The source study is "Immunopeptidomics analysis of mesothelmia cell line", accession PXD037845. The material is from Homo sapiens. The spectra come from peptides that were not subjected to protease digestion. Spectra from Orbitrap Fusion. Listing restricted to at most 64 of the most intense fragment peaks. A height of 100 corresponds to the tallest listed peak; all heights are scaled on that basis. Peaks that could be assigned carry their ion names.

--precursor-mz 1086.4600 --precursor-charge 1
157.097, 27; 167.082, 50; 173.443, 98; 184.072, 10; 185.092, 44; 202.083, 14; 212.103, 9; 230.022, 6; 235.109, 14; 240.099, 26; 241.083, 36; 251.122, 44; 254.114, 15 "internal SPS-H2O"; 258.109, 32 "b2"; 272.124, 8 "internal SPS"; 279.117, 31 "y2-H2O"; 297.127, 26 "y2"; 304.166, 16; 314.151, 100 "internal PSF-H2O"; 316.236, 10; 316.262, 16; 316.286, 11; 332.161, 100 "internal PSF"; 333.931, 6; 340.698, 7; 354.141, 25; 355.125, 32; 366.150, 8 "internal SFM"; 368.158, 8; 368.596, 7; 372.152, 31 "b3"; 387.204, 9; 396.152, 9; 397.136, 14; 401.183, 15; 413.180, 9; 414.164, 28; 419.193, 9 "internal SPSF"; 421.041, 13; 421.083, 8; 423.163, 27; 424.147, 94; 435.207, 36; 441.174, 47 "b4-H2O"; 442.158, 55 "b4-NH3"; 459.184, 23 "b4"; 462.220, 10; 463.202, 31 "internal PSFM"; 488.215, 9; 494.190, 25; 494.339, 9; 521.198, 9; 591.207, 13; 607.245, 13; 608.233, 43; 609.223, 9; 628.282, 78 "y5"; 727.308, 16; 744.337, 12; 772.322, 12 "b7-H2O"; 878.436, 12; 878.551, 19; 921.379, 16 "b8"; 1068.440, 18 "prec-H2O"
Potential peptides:
1. QENSPSFMF [98%]
PTMs: none
Calculated mass: 1085.4488 Da
Mass error: +3.6 ppm
Explained intensity: 39%
Bond coverage: 5 of 8
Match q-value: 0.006
Residues the ladder does not order: Q1-E2, P5-F7